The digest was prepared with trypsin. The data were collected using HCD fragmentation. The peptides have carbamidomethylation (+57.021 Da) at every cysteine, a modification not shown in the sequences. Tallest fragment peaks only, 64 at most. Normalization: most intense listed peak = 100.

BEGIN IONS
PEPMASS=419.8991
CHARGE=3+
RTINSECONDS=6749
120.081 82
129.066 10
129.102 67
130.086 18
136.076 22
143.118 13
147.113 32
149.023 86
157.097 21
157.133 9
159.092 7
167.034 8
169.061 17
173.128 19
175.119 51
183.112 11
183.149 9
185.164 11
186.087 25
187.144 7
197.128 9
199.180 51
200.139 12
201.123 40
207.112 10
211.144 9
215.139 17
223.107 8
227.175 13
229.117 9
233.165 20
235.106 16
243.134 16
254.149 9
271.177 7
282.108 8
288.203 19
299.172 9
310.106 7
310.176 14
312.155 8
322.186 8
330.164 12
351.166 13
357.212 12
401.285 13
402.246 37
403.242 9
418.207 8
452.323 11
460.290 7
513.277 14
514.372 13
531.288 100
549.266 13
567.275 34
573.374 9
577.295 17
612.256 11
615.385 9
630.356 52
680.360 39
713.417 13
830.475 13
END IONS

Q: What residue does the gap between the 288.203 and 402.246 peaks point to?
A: The gap comes to 114.043. The residue that fits is asparagine (N), residue mass 114.043.

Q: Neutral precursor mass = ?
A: 1256.675 Da, found by subtracting 1.00728 from the m/z and multiplying the difference by 3.

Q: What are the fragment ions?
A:
169.061 → b2-NH3
175.119 → y1
186.087 → b2
271.177 → a3
288.203 → y2
299.172 → b3
312.155 → LES-H2O internal
330.164 → LES internal
402.246 → y3
513.277 → y4-H2O
531.288 → y4
630.356 → y5
830.475 → y7

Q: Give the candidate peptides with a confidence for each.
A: GQLESIVENIR 0.99